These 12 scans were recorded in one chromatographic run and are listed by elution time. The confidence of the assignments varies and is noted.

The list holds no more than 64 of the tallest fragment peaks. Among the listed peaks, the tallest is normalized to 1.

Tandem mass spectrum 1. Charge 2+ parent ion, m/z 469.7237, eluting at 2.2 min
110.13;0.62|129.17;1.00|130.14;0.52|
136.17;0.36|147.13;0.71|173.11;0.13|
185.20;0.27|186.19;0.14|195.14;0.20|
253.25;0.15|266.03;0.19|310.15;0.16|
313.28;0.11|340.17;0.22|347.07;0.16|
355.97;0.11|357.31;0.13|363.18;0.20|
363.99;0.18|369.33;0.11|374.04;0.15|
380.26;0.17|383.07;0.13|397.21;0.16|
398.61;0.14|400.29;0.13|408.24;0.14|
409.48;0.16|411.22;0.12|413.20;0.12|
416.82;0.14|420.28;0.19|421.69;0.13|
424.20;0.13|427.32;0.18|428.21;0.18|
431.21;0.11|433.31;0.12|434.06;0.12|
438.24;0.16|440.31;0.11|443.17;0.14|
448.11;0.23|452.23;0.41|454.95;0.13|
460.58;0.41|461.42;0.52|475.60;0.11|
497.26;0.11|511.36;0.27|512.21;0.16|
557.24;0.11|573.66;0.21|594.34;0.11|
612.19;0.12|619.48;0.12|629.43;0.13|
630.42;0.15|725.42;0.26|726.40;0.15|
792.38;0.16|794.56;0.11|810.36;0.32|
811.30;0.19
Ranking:
1) KD[-18.0106]MASNYK, fairly high, 85%
2) something unlisted, very low, 15%
PTMs: dehydration on D2; Share of listed intensity explained: 34%; Cleavages seen: 5 of 7; Protein's organism: Homo sapiens
Peaks accounted for: 147.13 y1; 310.15 y2; 424.20 y3; 511.36 y4; 810.36 y7; 629.43 b6; 792.38 b7; 129.17 y1-H2O; 340.17 b3-NH3; 411.22 b4-NH3; 497.26 b5-H2O; 612.19 b6-NH3; 357.31 b3 or y6++; 460.58 precursor-H2O++; 136.17 imm Y; 811.30 y7 M+1

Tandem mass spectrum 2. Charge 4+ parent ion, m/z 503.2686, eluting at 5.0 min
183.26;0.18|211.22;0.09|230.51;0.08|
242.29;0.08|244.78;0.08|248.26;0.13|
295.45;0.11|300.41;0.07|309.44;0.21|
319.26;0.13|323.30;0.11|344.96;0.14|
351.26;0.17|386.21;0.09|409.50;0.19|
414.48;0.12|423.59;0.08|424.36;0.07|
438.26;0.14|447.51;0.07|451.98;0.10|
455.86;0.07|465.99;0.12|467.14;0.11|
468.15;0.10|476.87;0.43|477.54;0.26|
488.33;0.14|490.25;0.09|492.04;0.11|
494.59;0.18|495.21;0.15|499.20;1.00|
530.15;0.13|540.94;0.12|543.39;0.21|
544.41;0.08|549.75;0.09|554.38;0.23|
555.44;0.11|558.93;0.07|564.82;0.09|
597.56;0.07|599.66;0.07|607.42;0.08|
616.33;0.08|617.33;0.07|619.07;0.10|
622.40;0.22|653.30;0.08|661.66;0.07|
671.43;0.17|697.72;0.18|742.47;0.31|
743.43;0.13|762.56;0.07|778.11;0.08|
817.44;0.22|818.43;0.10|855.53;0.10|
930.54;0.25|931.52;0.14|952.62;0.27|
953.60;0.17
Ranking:
1) [+27.9949]-KGHHEAEIKPLAQSHATK, low, 45%
2) [+27.9949]-KGHHEAELKPLAQSHATK, low, 45%
3) something unlisted, very low, 10%
The I/L forms fit the peaks equally well.
Peaks accounted for, taking the likeliest candidate: 248.26 y2; 319.26 y3; 543.39 y5; 671.43 y6; 742.47 y7; 855.53 y8; 952.62 y9; 476.87 y9++; 540.94 y10++; 597.56 y11++; 697.72 y13++; 554.38 y15+++; 619.07 y17+++; 351.26 b3; 488.33 b4; 244.78 b4++; 309.44 b5++; 344.96 b6++; 817.44 b7; 409.50 b7++; 930.54 b8; 465.99 b8++; 530.15 b9++; 778.11 b14++; 323.30 a3; 499.20 precursor-H2O++++; 544.41 y5 M+1; 743.43 y7 M+1; 818.43 b7 M+1; 931.52 b8 M+1; 953.60 y9 M+1

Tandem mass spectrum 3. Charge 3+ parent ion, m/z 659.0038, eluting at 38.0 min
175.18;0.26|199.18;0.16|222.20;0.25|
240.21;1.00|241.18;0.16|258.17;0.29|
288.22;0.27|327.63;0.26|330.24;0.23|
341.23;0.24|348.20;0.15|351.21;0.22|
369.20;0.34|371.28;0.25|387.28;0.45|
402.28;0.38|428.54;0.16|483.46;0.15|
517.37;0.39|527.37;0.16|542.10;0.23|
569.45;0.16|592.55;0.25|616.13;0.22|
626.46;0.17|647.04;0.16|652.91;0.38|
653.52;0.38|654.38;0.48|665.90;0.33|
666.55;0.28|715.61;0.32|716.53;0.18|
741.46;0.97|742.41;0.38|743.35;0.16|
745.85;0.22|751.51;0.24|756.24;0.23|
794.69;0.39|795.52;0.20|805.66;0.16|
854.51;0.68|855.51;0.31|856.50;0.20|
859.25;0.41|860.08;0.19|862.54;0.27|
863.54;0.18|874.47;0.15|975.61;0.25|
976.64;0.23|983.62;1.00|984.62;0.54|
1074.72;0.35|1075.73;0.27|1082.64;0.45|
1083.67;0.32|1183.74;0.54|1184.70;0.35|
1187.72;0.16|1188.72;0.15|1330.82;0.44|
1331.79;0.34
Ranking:
1) EKESAVFTVELSHDNIR with an M+1 precursor, high, 99%
PTMs: none; Share of listed intensity explained: 65%; Cleavages seen: 15 of 16; Protein's organism: Homo sapiens
Peaks accounted for: 175.18 y1; 288.22 y2; 402.28 y3; 517.37 y4; 654.38 y5; 741.46 y6; 371.28 y6++; 854.51 y7; 983.62 y8; 1082.64 y9; 542.10 y9++; 1183.74 y10; 592.55 y10++; 1330.82 y11; 665.90 y11++; 715.61 y12++; 794.69 y14++; 859.25 y15++; 616.13 y16+++; 258.17 b2; 387.28 b3; 483.46 y8-H2O++; 240.21 b2-H2O; 527.37 b5-H2O; 626.46 b6-H2O; 652.91 precursor-H2O+++; 742.41 y6 M+1; 855.51 y7 M+1; 984.62 y8 M+1; 1083.67 y9 M+1; 1184.70 y10 M+1; 1331.79 y11 M+1

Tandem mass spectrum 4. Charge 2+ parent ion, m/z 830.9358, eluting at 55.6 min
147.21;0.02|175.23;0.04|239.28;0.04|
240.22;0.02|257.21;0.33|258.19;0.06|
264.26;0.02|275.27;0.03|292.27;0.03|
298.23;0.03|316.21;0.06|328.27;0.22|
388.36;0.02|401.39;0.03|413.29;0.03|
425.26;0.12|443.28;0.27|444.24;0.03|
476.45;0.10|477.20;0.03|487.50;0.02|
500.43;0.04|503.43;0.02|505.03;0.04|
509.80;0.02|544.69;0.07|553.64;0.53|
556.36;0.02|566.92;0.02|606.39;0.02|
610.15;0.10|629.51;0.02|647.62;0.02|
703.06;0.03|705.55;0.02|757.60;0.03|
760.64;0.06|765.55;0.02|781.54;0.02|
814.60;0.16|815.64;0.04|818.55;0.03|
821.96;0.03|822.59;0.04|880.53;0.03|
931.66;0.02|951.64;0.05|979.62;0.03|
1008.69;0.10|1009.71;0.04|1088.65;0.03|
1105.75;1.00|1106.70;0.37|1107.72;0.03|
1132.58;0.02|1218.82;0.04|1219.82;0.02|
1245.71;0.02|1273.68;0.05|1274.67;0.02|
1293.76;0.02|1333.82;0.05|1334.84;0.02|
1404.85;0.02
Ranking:
1) [+27.9949]-VEADIPGHGQEVLIR, medium, 80%
2) something unlisted, very low, 20%
Peaks accounted for: 175.23 y1; 401.39 y3; 500.43 y4; 629.51 y5; 757.60 y6; 814.60 y7; 951.64 y8; 476.45 y8++; 1008.69 y9; 505.03 y9++; 1105.75 y10; 553.64 y10++; 1218.82 y11; 610.15 y11++; 1333.82 y12; 703.06 y13++; 257.21 b2; 328.27 b3; 443.28 b4; 556.36 b5; 1088.65 y10-NH3; 239.28 b2-H2O; 425.26 b4-H2O; 821.96 precursor-H2O++; 444.24 b4 M+1; 815.64 y7 M+1; 1009.71 y9 M+1; 1106.70 y10 M+1; 1219.82 y11 M+1; 1334.84 y12 M+1

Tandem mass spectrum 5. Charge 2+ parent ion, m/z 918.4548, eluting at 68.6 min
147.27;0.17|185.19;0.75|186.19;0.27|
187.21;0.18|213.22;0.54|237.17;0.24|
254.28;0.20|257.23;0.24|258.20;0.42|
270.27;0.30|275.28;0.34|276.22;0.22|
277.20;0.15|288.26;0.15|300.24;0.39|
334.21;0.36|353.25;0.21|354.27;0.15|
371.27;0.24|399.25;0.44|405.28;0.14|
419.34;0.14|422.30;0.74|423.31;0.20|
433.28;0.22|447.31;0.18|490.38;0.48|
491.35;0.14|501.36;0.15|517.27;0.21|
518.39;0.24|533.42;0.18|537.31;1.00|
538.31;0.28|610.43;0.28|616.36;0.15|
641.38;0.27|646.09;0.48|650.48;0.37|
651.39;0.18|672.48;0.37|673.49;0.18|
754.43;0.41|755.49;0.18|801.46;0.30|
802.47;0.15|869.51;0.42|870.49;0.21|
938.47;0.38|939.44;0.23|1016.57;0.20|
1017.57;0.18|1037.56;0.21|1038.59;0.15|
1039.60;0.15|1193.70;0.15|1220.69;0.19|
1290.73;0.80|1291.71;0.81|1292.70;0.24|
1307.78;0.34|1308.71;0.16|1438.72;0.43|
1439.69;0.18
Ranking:
1) VIGEFPGVVHC[+47.9847]LDFQK, fairly high, 90%
PTMs: trioxidation on C11; Share of listed intensity explained: 56%; Cleavages seen: 13 of 15; Protein's organism: Homo sapiens
Peaks accounted for: 147.27 y1; 275.28 y2; 422.30 y3; 537.31 y4; 650.48 y5; 801.46 y6; 938.47 y7; 1037.56 y8; 1193.70 y10; 1290.73 y11; 646.09 y11++; 213.22 b2; 270.27 b3; 399.25 b4; 257.23 y2-H2O; 258.20 y2-NH3; 405.28 y3-NH3; 185.19 a2; 371.27 a4; 518.39 a5; 672.48 a7; 423.31 y3 M+1; 538.31 y4 M+1; 651.39 y5 M+1; 802.47 y6 M+1; 939.44 y7 M+1; 1038.59 y8 M+1; 1291.71 y11 M+1

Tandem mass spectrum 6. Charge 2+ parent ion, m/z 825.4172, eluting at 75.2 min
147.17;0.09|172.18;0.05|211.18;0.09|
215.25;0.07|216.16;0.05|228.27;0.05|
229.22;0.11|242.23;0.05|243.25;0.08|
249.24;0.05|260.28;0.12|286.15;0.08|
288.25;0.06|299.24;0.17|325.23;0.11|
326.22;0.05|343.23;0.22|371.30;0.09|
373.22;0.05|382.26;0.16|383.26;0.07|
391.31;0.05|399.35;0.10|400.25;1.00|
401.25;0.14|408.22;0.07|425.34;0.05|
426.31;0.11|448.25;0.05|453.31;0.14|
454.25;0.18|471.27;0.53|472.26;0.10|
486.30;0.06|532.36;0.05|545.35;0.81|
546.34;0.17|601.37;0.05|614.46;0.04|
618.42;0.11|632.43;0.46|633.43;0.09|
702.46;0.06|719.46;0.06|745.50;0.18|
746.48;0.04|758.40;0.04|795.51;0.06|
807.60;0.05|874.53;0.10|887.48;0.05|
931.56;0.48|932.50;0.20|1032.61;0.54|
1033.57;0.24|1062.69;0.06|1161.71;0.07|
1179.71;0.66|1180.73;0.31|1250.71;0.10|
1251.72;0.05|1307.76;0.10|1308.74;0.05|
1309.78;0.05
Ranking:
1) [+27.9949]-VTNGAFTGEISPGMIK, medium, 80%
2) VT[+27.9949]NGAFTGEISPGMIK, very low, 5%
3) something unlisted, very low, 15%
Same sequence; the site is what is uncertain.
Protein's organism: Homo sapiens
Peaks accounted for, taking the likeliest candidate: 147.17 y1; 260.28 y2; 391.31 y3; 448.25 y4; 545.35 y5; 632.43 y6; 745.50 y7; 874.53 y8; 931.56 y9; 1032.61 y10; 1179.71 y11; 1250.71 y12; 1307.76 y13; 229.22 b2; 343.23 b3; 400.25 b4; 471.27 b5; 618.42 b6; 719.46 b7; 242.23 y2-H2O; 243.25 y2-NH3; 373.22 y3-H2O; 614.46 y6-H2O; 1161.71 y11-H2O; 211.18 b2-H2O; 325.23 b3-H2O; 382.26 b4-H2O; 453.31 b5-H2O; 454.25 b5-NH3; 601.37 b6-NH3; 758.40 b8-H2O; 887.48 b9-H2O; 401.25 b4 M+1; 472.26 b5 M+1; 546.34 y5 M+1; 633.43 y6 M+1; 746.48 y7 M+1; 932.50 y9 M+1; 1033.57 y10 M+1; 1180.73 y11 M+1; 1251.72 y12 M+1; 1308.74 y13 M+1

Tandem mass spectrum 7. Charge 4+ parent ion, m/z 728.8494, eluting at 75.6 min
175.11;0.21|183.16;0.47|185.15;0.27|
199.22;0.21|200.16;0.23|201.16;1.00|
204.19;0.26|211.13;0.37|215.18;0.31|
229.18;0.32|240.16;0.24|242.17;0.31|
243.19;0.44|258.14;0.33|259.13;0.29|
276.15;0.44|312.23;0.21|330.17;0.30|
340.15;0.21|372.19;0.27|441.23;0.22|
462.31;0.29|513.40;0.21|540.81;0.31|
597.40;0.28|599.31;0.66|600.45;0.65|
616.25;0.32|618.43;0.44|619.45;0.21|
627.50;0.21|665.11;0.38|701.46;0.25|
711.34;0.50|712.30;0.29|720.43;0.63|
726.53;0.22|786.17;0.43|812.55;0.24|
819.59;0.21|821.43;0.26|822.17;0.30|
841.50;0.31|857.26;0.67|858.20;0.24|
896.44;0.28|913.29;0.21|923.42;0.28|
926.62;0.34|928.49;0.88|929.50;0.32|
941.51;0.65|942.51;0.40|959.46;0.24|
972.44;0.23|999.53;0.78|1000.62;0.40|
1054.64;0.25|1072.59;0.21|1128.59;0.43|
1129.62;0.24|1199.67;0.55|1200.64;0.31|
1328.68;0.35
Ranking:
1) Q[+0.9840]VEQEKSELQAALEEAEASLEHEEGK, fairly high, 90%
2) QVEQ[+0.9840]EKSELQAALEEAEASLEHEEGK, very low, 5%
Same sequence; the site is what is uncertain.
PTMs: deamidation on Q1; Share of listed intensity explained: 51%; Cleavages seen: 15 of 25; Protein's organism: Homo sapiens
Peaks accounted for, taking the likeliest candidate: 204.19 y2; 462.31 y4; 599.31 y5; 841.50 y7; 928.49 y8; 999.53 y9; 1128.59 y10; 1199.67 y11; 1328.68 y12; 786.17 y14++; 821.43 y15++; 229.18 b2; 372.19 b6++; 959.46 b8; 1072.59 b9; 211.13 b2-H2O; 340.15 b3-H2O; 597.40 b5-H2O; 941.51 b8-H2O; 1054.64 b9-H2O; 201.16 a2; 330.17 a3; 812.55 y15-H2O++ or b7-H2O; 857.26 y16++ or b15++; 929.50 y8 M+1; 942.51 b8-H2O M+1; 1000.62 y9 M+1; 1129.62 y10 M+1

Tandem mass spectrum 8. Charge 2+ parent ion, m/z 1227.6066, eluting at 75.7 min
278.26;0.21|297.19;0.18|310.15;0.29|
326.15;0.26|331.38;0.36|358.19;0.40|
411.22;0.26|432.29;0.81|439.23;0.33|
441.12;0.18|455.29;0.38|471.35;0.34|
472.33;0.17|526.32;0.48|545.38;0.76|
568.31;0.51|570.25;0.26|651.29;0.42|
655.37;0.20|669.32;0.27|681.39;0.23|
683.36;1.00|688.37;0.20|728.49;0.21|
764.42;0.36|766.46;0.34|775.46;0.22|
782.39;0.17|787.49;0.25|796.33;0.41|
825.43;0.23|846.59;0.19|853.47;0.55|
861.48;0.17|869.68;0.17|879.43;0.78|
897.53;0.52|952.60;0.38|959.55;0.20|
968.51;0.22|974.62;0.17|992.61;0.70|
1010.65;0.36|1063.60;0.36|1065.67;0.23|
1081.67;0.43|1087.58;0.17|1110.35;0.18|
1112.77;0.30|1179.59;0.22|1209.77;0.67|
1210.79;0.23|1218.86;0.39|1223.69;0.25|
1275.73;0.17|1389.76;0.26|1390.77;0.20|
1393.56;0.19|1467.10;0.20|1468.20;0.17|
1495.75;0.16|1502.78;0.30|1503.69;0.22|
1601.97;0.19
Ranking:
1) [+27.9949]-ESLIMNHVLNTSQLASSYQYK, medium, 70%
2) ES[+27.9949]LIMNHVLNTSQLASSYQYK, very low, 10%
3) something unlisted, very low, 20%
Same sequence; the site is what is uncertain.
Protein's organism: Homo sapiens
Peaks accounted for, taking the likeliest candidate: 310.15 y2; 688.37 y5; 775.46 y6; 846.59 y7; 959.55 y8; 1087.58 y9; 1275.73 y11; 1389.76 y12; 1502.78 y13; 1601.97 y14; 992.61 y17++; 358.19 b3; 471.35 b4; 853.47 b7; 952.60 b8; 1065.67 b9; 1179.59 b10; 1495.75 b13; 825.43 a7; 1218.86 precursor-H2O++; 1390.77 y12 M+1; 1503.69 y13 M+1

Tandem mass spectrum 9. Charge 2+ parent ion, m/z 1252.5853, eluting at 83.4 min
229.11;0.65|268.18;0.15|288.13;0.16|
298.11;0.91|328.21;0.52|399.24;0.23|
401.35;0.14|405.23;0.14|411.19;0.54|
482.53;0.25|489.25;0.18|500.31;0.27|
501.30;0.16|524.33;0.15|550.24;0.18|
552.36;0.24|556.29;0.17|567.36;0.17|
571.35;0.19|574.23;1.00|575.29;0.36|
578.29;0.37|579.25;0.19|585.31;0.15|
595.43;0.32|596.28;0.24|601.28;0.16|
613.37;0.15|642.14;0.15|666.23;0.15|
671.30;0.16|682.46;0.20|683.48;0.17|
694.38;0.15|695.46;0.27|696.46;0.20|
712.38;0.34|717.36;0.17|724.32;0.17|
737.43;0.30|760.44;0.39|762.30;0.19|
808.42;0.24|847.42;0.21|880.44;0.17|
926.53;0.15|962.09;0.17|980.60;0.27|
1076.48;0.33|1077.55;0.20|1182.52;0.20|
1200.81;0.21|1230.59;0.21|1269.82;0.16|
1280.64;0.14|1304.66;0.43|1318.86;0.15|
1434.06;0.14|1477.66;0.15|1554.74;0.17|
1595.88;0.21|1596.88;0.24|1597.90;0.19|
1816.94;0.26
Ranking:
1) NNVATLVFNQVDINDSGEYIC[+47.9847]K, medium, 70%
2) something unlisted, very low, 30%
Peaks accounted for: 298.11 y2; 411.19 y3; 574.23 y4; 760.44 y6; 847.42 y7; 1076.48 y9; 1304.66 y11; 229.11 b2; 328.21 b3; 399.24 b4; 500.31 b5; 613.37 b6; 712.38 b7; 1200.81 b11; 556.29 y4-H2O; 595.43 b6-H2O; 694.38 b7-H2O; 695.46 b7-NH3; 585.31 a6; 575.29 y4 M+1; 1077.55 y9 M+1

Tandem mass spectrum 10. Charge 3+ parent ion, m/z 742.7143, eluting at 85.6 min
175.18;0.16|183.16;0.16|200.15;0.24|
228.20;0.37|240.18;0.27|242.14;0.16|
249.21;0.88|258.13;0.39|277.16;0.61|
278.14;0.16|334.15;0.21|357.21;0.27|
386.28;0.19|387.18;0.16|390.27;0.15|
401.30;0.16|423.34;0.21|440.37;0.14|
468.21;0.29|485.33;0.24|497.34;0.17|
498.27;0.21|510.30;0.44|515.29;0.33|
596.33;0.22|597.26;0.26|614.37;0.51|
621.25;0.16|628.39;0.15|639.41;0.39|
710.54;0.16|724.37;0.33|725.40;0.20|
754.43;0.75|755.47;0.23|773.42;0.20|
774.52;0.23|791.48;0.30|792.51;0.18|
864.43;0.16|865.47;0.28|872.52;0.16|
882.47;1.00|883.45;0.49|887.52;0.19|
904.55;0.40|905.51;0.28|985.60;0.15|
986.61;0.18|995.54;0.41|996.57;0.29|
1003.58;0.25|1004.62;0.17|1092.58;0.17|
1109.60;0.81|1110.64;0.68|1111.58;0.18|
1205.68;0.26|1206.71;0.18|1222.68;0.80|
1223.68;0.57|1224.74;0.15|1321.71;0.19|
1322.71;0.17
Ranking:
1) IYLTADNLVLN[+0.9840]LQDESFTR, medium, 75%
2) IYLTADN[+0.9840]LVLNLQDESFTR, very low, 10%
3) IYLTADNLVLNLQDESFTR with an M+1 precursor, very low, 5%
Protein's organism: Homo sapiens
Peaks accounted for, taking the likeliest candidate: 175.18 y1; 423.34 y3; 510.30 y4; 639.41 y5; 754.43 y6; 882.47 y7; 995.54 y8; 498.27 y8++; 277.16 b2; 390.27 b3; 791.48 b7; 904.55 b8; 1003.58 b9; 864.43 y7-H2O; 865.47 y7-NH3; 1092.58 y9-H2O; 1205.68 y10-H2O; 773.42 b7-H2O; 774.52 b7-NH3; 887.52 b8-NH3; 985.60 b9-H2O; 986.61 b9-NH3; 249.21 a2; 755.47 y6 M+1; 792.51 b7 M+1; 883.45 y7 M+1; 905.51 b8 M+1; 996.57 y8 M+1; 1004.62 b9 M+1; 1206.71 y10-H2O M+1

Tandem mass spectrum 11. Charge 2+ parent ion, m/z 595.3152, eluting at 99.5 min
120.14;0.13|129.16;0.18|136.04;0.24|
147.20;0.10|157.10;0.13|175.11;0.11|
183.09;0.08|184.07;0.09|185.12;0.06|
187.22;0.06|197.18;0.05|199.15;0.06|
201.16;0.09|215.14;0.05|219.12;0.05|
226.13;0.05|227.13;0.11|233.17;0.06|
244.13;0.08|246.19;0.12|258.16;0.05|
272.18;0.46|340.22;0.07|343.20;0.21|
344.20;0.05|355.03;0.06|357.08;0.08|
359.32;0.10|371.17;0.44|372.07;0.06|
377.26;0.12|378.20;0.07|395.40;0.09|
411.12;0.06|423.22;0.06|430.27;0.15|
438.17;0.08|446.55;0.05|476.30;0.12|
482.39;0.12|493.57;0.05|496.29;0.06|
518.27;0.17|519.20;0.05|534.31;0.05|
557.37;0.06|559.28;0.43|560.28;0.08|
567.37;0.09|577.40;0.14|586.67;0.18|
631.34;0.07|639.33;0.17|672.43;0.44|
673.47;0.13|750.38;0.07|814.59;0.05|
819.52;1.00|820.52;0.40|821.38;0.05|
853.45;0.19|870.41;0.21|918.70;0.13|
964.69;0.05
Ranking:
1) [+27.9949]-GADVFLEALAR, fairly high, 85%
2) something unlisted, very low, 15%
PTMs: formylation on the N-terminus; Share of listed intensity explained: 60%; Cleavages seen: 9 of 10; Protein's organism: Homo sapiens
Peaks accounted for: 175.11 y1; 246.19 y2; 359.32 y3; 430.27 y4; 559.28 y5; 672.43 y6; 819.52 y7; 918.70 y8; 157.10 b2; 272.18 b3; 371.17 b4; 518.27 b5; 631.34 b6; 129.16 a2; 244.13 a3; 343.20 a4; 586.67 precursor-H2O++; 120.14 imm F; 372.07 b4 M+1; 519.20 b5 M+1; 560.28 y5 M+1; 673.47 y6 M+1; 820.52 y7 M+1

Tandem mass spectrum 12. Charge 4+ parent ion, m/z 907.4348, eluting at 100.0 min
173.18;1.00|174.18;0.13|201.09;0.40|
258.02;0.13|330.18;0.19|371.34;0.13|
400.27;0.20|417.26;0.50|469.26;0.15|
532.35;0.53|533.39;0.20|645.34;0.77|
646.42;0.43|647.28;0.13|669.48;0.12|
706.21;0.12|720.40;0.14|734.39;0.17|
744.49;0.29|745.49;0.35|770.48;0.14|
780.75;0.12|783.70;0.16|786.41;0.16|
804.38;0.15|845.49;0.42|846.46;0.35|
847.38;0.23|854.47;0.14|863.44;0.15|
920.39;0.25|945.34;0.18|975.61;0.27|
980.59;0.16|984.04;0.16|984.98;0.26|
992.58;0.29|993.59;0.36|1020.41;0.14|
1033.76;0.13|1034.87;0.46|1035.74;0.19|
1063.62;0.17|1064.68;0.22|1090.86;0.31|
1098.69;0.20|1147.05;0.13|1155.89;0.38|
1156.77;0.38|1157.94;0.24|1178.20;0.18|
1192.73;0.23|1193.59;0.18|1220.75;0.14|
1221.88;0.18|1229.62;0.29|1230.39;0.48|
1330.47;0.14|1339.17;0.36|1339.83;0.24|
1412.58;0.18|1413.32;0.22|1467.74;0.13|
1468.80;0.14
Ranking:
1) TVEGGSSSVFSMFDQTQIQ[+0.9840]EFKEAFTVIDQNR, medium, 80%
2) something unlisted, very low, 20%
Peaks accounted for: 417.26 y3; 532.35 y4; 645.34 y5; 744.49 y6; 845.49 y7; 992.58 y8; 1063.62 y9; 1192.73 y10; 1467.74 y12; 734.39 y12++; 863.44 y14++; 984.04 y16++; 1034.87 y17++; 1098.69 y18++; 1155.89 y19++; 1229.62 y20++; 1412.58 y23++; 201.09 b2; 330.18 b3; 804.38 b9; 400.27 y3-NH3; 1220.75 y20-H2O++; 786.41 b9-H2O; 173.18 a2; 533.39 y4 M+1; 646.42 y5 M+1; 1193.59 y10 M+1; 1468.80 y12 M+1

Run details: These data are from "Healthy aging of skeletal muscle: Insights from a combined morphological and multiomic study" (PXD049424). The origin of the sample is Homo sapiens. Sample details: material: skeletal muscle biopsy; clinical group: healthy (no neuromuscular disorder); extract: whole tissue protein lysate, tryptic digest. Proteolysis was carried out with trypsin. Spectra were recorded on Orbitrap Fusion Lumos using HCD fragmentation. MS2 resolution: low (0.5 m/z tolerance).